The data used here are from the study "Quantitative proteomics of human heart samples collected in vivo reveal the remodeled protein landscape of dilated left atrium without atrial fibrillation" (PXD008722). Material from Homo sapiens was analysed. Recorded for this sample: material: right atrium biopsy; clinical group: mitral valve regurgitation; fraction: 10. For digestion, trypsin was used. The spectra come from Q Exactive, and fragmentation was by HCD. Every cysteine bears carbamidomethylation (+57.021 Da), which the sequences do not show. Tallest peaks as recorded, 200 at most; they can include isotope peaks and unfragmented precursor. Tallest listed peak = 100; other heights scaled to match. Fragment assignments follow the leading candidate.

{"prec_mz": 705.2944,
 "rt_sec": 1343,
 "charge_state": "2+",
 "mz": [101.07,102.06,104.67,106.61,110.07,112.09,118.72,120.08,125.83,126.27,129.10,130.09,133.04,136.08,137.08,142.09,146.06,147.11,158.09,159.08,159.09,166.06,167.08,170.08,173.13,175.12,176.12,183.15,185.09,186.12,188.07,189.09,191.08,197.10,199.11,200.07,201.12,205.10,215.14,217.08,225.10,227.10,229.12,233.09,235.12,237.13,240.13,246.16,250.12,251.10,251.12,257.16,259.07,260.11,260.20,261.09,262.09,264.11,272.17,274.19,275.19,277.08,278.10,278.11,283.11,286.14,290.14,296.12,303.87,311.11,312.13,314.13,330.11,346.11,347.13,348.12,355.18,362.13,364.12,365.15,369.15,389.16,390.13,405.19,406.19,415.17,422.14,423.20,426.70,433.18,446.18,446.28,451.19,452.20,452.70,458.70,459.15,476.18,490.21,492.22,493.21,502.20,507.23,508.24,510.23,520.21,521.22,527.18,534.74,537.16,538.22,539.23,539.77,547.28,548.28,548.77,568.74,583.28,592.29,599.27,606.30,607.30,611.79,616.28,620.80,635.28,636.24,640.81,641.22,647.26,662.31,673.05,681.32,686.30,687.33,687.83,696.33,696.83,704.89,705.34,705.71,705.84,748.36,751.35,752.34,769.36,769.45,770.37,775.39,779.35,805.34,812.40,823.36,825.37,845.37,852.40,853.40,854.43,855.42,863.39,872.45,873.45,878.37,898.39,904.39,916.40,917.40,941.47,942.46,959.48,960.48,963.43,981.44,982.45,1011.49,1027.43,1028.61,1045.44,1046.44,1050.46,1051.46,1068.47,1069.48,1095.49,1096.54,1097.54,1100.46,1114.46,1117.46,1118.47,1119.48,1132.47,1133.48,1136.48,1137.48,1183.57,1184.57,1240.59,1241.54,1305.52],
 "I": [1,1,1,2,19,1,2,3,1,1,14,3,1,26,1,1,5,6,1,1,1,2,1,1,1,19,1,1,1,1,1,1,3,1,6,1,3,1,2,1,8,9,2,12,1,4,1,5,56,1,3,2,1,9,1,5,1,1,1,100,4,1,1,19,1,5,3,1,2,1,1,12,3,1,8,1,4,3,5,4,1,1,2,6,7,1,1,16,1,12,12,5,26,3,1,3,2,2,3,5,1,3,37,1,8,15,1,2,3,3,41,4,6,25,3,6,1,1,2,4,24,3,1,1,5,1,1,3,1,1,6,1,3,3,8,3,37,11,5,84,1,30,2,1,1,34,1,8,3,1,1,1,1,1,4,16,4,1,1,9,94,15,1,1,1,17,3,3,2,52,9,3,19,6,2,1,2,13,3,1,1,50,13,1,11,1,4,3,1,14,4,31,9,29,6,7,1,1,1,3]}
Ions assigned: {"175.12": "y1 +R", "246.16": "y2 +A", "406.19": "y3 +C", "507.23": "y4 +T", "606.30": "y5 +V", "769.36": "y6 +Y", "916.40": "y7 +M(ox)", "458.70": "y7(2+)", "1045.44": "y8 +E", "1132.47": "y9 +S", "278.11": "b2 +NY", "365.15": "b3 +S", "641.22": "b5 +EM(ox)", "158.09": "y1-NH3", "389.16": "y3-NH3", "490.21": "y4-NH3", "751.35": "y6-H2O", "752.34": "y6-NH3", "852.40": "y7-CH4SO", "898.39": "y7-H2O", "426.70": "y7-CH4SO(2+)", "981.44": "y8-CH4SO", "1027.43": "y8-H2O", "1068.47": "y9-CH4SO", "1114.46": "y9-H2O", "260.11": "b2-H2O", "261.09": "b2-NH3", "347.13": "b3-H2O", "348.12": "b3-NH3", "476.18": "b4-H2O", "250.12": "a2", "346.11": "int SEM(ox)-H2O", "364.12": "int SEM(ox)", "527.18": "int YSEM(ox)", "102.06": "imm(E)", "112.09": "imm(R-NH3)", "133.04": "imm(C(cam))", "136.08": "imm(Y)", "137.08": "imm(Y) iso1", "176.12": "y1 iso1", "251.12": "a2 iso1", "508.24": "y4 iso1", "607.30": "y5 iso1", "770.37": "y6 iso1", "853.40": "y7-CH4SO iso1", "917.40": "y7 iso1", "982.45": "y8-CH4SO iso1", "1046.44": "y8 iso1", "1069.48": "y9-CH4SO iso1", "1133.48": "y9 iso1"}
ID: NYSEM(ox)YVTCAR - 99%
Modifications: oxidation on M5 | Elemental formula: C58H88N16O21S2 | Precursor error: -0.6 ppm | Intensity explained: 33% | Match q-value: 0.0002 | Source protein: Regucalcin (RGN, Q15493) | Protein positions: 254-264 | Precursor neutral mass: 1408.574 Da | Order not shown by the fragments: N1-Y2